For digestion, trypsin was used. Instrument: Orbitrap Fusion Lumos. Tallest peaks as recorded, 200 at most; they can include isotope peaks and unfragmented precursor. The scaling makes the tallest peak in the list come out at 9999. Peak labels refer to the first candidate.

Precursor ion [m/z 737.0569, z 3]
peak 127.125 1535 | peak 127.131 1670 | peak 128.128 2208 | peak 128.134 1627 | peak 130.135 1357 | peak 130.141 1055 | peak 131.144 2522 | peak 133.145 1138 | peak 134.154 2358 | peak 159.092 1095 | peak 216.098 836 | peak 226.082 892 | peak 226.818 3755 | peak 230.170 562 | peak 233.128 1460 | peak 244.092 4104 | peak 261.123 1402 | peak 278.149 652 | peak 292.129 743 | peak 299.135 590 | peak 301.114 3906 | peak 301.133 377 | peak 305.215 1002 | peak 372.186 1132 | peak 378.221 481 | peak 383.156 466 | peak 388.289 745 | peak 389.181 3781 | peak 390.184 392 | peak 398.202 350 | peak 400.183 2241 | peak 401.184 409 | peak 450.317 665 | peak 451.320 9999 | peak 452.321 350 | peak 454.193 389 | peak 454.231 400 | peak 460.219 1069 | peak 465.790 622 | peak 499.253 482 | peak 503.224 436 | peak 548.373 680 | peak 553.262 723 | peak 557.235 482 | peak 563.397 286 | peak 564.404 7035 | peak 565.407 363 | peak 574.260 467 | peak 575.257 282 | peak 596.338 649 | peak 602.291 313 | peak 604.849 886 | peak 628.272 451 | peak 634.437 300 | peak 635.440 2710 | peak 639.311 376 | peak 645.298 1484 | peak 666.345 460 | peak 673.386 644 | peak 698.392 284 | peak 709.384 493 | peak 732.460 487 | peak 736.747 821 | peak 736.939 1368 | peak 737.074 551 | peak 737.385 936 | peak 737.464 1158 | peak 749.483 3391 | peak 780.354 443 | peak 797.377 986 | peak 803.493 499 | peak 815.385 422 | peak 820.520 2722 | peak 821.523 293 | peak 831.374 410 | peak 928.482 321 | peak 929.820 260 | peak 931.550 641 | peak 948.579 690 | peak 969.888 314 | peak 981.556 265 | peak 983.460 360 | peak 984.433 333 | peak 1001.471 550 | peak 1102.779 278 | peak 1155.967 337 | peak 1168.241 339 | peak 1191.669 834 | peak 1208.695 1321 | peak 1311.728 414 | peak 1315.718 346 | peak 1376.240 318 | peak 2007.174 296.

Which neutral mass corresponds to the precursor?
2208.149 Da, found by subtracting 1.00728 from the m/z and multiplying the difference by 3.

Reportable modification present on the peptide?
Yes. Modification(s): a TMTpro tag on K18.

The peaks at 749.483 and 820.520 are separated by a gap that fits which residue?
Taking the difference yields 71.037, in agreement with alanine (A), residue mass 71.037.

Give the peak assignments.
451.32 y1 +K(tmtpro) | 564.40 y2 +L | 635.44 y3 +A | 749.48 y4 +N | 820.52 y5 +A | 948.58 y6 +Q | 1208.70 y8 +PY | 604.85 y8^2 | 244.09 b2 +NE | 301.11 b3 +G | 400.18 b4 +V | 499.25 b5 +V | 815.39 b9 | 1001.47 b10 +W | 732.46 y4-17 | 803.49 y5-17 | 931.55 y6-17 | 1191.67 y8-17 | 596.34 y8-17^2 | 226.08 b2-18 | 383.16 b4-17 | 553.26 b6-17 | 639.31 b7-18 | 797.38 b9-18 | 983.46 b10-18 | 984.43 b10-17 | 216.10 a2 | 372.19 a4 | 233.13 int. PY-28 | 261.12 int. PY | 292.13 int. YQ | 389.18 int. PYQ | 460.22 int. PYQA | 574.26 int. PYQAN | 575.26 int. WPYQ | 645.30 int. PYQANA | 159.09 Imm-W | 305.22 intact tag | 127.13 tag reporter | 127.13 tag reporter | 128.13 tag reporter | 128.13 tag reporter | 130.14 tag reporter | 130.14 tag reporter | 131.14 tag reporter | 133.15 tag reporter | 134.15 tag reporter | 390.18 int. PYQ 13C | 401.18 b4 13C | 452.32 y1 13C | 565.41 y2 13C | 821.52 y5 13C

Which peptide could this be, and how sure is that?
1) NEGVVASSAWPYQANALK(tmtpro)	near certain

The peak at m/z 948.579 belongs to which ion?
mz=948.579; ion=y6; description=the last 6 residues (QANALK), charge 1+

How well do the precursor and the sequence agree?
The error is -0.5 ppm relative to the theoretical m/z of 737.0573.

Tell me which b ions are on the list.
b2, b3, b4, b5, b9 and b10.